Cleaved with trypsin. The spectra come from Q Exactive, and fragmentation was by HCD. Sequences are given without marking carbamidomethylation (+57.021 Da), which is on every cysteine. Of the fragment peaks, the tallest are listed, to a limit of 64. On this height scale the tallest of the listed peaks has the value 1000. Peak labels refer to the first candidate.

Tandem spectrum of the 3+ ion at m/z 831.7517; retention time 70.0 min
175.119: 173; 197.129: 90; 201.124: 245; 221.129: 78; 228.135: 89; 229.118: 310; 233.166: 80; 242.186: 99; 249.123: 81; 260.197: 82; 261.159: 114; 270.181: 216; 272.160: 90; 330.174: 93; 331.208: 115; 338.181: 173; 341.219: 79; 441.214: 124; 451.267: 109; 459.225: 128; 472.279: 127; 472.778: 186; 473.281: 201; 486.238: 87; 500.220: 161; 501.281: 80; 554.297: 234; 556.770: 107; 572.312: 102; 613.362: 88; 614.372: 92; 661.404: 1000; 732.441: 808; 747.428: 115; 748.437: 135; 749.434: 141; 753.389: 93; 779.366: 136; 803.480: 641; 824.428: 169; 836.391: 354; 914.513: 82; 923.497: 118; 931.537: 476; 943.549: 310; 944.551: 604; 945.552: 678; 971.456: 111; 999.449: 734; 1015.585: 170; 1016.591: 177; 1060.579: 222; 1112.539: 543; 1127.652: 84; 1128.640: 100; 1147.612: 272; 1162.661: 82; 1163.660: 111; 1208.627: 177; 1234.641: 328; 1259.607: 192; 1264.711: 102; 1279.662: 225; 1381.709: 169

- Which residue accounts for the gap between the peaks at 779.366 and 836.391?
  The gap comes to 57.025. The residue that fits is glycine (G), residue mass 57.021.

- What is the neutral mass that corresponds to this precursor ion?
  It comes to 2492.233 Da, via (m/z − 1.00728) × 3.

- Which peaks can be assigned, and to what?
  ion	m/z
y1	175.119
y2	338.181
y3	451.267
y5	661.404
y5++	331.208
y6	732.441
y7	803.480
y8	931.537
y9	1060.579
y10	1147.612
y11	1234.641
y12	1381.709
b3	228.135
b8	779.366
b9	836.391
b10	999.449
b11	1112.539
b11++	556.770
b12	1259.607
y8-NH3	914.513
a10	971.456
internal-DL-CO	201.124
internal-DL	229.118
internal-LF-CO	233.166
internal-LF	261.159

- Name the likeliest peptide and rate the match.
  GVAHADDLGYLFSSEQAAPLLYR, 99%
Probable co-eluting peptide: GVLIAGDLVASYGSLAR, 2+, precursor 831.47. Ions: b3 270.181, y7 753.389, y8 824.428, y9 923.497, y12 1208.627, y13 1279.662